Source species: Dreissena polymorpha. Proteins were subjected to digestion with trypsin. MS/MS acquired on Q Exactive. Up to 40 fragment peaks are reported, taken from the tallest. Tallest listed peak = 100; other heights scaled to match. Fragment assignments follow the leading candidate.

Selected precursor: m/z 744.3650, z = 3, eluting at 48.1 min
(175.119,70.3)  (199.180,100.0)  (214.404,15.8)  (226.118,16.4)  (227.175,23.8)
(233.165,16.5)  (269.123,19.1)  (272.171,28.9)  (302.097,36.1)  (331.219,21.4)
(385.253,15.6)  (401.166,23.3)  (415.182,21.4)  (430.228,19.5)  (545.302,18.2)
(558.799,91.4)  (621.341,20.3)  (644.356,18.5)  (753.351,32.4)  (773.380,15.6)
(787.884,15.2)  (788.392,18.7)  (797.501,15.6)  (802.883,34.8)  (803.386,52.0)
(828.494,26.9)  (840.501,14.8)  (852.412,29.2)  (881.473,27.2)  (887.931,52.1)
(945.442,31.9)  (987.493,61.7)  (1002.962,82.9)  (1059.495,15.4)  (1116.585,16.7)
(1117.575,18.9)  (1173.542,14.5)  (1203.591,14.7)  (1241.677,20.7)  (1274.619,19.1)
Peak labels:
ion	m/z
y1 +R	175.119
y2 +R	331.219
y9	1116.585
y9++	558.799
y12++ +C(cam)ND	753.351
y13++ +V	802.883
y14++ +V	852.412
y15++ +A	887.931
y16++ +D	945.442
y17++ +D	1002.962
y18++ +I	1059.495
b2 +II	227.175
a2	199.180
int DDA	302.097
int DDAV	401.166
int IDDA	415.182
y13++ isotope	803.386
Suggested sequence: IIDDAVVC(cam)NDGYSLHVERR [99%]
Modified residues: carbamidomethylation on C8 | Error: -3.1 ppm | Cleavages seen: 10 of 18 | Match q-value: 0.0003 | Protein match: EGF-like domain-containing protein (DPMN_152491, A0A9D4J7Z3) | Order taken from the database: C8-D10, G11-E17